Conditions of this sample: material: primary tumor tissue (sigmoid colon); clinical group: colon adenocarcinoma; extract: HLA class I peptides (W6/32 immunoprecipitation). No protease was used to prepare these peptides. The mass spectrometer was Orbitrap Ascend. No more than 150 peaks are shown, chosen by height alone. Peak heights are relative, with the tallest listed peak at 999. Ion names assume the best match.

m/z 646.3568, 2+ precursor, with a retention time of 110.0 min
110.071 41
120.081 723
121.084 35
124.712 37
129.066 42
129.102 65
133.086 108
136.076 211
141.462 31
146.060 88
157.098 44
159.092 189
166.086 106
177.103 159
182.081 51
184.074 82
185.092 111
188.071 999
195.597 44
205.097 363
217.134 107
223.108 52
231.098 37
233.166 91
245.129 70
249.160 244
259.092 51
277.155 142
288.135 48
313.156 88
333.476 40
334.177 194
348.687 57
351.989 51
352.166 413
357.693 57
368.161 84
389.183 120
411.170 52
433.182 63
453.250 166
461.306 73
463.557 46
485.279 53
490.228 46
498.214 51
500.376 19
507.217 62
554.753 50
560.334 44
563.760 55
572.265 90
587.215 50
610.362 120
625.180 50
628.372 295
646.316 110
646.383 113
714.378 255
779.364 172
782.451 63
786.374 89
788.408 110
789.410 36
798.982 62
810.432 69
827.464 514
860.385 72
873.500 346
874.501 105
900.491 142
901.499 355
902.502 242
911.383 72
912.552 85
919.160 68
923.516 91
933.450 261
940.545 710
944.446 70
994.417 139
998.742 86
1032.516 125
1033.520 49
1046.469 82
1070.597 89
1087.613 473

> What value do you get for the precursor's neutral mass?
1290.699 Da, found by subtracting 1.00728 from the m/z and multiplying the difference by 2.

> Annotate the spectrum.
F immonium 120.081, F immonium M+1 121.084, W immonium 159.092, y1 205.097, b6-18(2+) 348.687, y2 352.166, b6(2+) 357.693, b6 714.378, b7-17 810.432, b7 827.464, a8 912.552, b8-17 923.516, b8 940.545, b9-17 1070.597, b9 1087.613

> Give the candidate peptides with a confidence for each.
KEINTQILFW
Reliability: very high
Alternatives: none in contention

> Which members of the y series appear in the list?
y1 and y2.

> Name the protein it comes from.
Testis-expressed protein 30 (TEX30, Q5JUR7), residues 206 to 215.

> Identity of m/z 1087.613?
The peak at m/z 1087.613 is b9: the first 9 residues (KEINTQILF), charge 1+.